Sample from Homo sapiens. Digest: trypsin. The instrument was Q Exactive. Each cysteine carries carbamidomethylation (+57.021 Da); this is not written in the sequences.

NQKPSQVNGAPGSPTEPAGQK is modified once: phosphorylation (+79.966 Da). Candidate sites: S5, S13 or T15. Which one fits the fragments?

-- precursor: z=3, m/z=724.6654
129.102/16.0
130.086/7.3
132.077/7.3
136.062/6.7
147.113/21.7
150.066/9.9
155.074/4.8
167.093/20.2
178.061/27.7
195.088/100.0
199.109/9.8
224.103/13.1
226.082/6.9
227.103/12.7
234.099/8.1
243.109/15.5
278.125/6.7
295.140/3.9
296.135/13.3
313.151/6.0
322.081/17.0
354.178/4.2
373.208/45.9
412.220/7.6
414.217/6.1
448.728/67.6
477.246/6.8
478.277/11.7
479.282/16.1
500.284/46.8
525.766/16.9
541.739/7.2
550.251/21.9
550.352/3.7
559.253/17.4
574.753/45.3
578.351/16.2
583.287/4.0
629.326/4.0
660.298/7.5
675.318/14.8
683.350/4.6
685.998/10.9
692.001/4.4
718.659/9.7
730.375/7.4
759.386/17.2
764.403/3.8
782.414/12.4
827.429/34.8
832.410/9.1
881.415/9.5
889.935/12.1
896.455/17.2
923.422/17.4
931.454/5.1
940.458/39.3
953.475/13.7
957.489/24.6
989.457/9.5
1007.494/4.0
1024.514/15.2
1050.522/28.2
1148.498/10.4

For y8^2+ at 414.217, y7 at 730.375 and y8 at 827.429, S13 gives a match and placement on T15 gives none. Putting the modification on S13 matches y11^2+ at 574.753, b7 at 782.414 and b10 at 1024.514; putting it on S5 does not. The location is S13: NQKPSQVNGAPGS[Phospho]PTEPAGQK.

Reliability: 90%
Identified fragments:
mz,ion
448.728,b8^2+
500.284,y5
574.753,y11^2+
827.429,y8
1050.522,y11-H3PO4
147.113,y1
896.455,b8
322.081,int. PGS[Phospho]
525.766,y11-H3PO4^2+
129.102,y1-H2O
243.109,b2
1024.514,b10
953.475,b9
782.414,b7
1148.498,y11
412.220,int. PSQV
730.375,y7
130.086,y1-NH3
226.082,b2-NH3
477.246,b9^2+
414.217,y8^2+
313.151,int. PSQ
683.350,b6
354.178,b3-NH3
583.287,int. PSQVNG
1007.494,b10-NH3
629.326,y6
295.140,int. PSQ-H2O
764.403,b7-H2O